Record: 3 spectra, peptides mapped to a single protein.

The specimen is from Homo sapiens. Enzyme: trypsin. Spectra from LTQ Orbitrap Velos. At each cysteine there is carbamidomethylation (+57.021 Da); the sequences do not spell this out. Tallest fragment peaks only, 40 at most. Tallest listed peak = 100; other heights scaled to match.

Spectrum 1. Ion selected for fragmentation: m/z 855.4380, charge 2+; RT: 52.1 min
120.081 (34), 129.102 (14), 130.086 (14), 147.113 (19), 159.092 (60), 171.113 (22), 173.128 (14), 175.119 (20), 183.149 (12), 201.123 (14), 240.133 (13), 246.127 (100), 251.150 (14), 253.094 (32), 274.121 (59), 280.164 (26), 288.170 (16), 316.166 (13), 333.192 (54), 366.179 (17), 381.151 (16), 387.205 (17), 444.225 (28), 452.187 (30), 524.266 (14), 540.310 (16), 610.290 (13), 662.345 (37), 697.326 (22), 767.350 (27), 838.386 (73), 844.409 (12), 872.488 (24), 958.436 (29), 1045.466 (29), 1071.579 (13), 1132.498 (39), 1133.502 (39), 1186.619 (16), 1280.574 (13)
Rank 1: CLIHDGAAPISLEWK
How sure: 0.99
Runners-up: none found
Peak labels: 129.102 = y(1)-H2O+, 130.086 = y(1)-NH3+, 147.113 = y(1)+, 159.092 = W immonium, 173.128 = IS-CO internal, 201.123 = IS internal, 240.133 = AAP internal, 246.127 = a(2)+, 251.150 = IH internal, 253.094 = HD internal, 274.121 = b(2)+, 316.166 = y(2)-NH3+, 333.192 = y(2)+, 366.179 = IHD internal, 381.151 = HDGA internal, 387.205 = b(3)+, 444.225 = y(3)-H2O+, 524.266 = b(4)+, 662.345 = y(5)+, 767.350 = b(7)+, 838.386 = b(8)+, 872.488 = y(7)+, 1071.579 = y(10)+, 1186.619 = y(11)+
Probably co-isolated: GSLGGGFSSGGFSGGSFSR (2+), giving 175.119 = y(1)+, 610.290 = y(6)+, 697.326 = y(7)+, 958.436 = y(10)+, 1045.466 = y(11)+, 1132.498 = y(12)+

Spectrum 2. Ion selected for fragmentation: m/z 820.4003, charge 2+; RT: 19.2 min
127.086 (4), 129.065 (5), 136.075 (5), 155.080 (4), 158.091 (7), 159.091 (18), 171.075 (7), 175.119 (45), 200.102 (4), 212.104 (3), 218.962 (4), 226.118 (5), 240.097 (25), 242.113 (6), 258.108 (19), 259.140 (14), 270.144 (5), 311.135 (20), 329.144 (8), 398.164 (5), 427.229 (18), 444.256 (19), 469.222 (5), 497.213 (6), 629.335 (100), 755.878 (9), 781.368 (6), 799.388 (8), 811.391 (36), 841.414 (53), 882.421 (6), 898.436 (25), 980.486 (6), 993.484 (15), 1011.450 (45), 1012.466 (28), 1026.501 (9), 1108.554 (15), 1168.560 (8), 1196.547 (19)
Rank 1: EQAWQRPDGQPATR
How sure: 0.99
Runners-up: none found
Peak labels: 158.091 = y(1)-NH3+, 159.091 = W immonium, 175.119 = y(1)+, 200.102 = QA internal, 226.118 = QP internal, 240.097 = b(2)-H2O+, 258.108 = b(2)+, 259.140 = y(2)-NH3+, 270.144 = PAT internal, 311.135 = b(3)-H2O+, 329.144 = b(3)+, 398.164 = PDGQ internal, 427.229 = y(4)-NH3+, 444.256 = y(4)+, 497.213 = b(4)-H2O+, 629.335 = y(6)+, 755.878 = y(13)++, 781.368 = b(6)-H2O+, 799.388 = b(6)+, 811.391 = precursor-H2O++, 841.414 = y(8)+, 980.486 = y(9)-NH3+, 1011.450 = b(8)+, 1108.554 = y(10)-NH3+, 1196.547 = b(10)+

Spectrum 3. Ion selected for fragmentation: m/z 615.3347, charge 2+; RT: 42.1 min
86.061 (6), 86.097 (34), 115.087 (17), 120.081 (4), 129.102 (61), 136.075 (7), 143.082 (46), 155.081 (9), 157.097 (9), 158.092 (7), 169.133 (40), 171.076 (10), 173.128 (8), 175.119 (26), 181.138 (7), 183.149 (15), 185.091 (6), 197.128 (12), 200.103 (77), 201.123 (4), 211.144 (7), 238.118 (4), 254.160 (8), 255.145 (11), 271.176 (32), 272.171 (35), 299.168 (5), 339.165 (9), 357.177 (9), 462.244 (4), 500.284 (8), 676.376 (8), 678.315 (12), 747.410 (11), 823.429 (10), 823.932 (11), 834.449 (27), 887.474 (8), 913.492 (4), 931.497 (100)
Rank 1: AAGVPSATITWR
How sure: 0.99
Runners-up: none found
Peak labels: 86.097 = L/I immonium, 115.087 = a(2)+, 129.102 = GV-CO internal, 143.082 = b(2)+, 157.097 = GV internal, 158.092 = y(1)-NH3+, 169.133 = VP-CO internal, 175.119 = y(1)+, 185.091 = PS internal, 197.128 = VP internal, 200.103 = b(3)+, 271.176 = a(4)+, 299.168 = b(4)+, 357.177 = PSAT internal, 462.244 = y(3)+, 676.376 = y(5)+, 747.410 = y(6)+, 834.449 = y(7)+, 913.492 = y(8)-H2O+, 931.497 = y(8)+

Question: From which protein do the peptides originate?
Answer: Basement membrane-specific heparan sulfate proteoglycan core protein (HSPG2, P98160).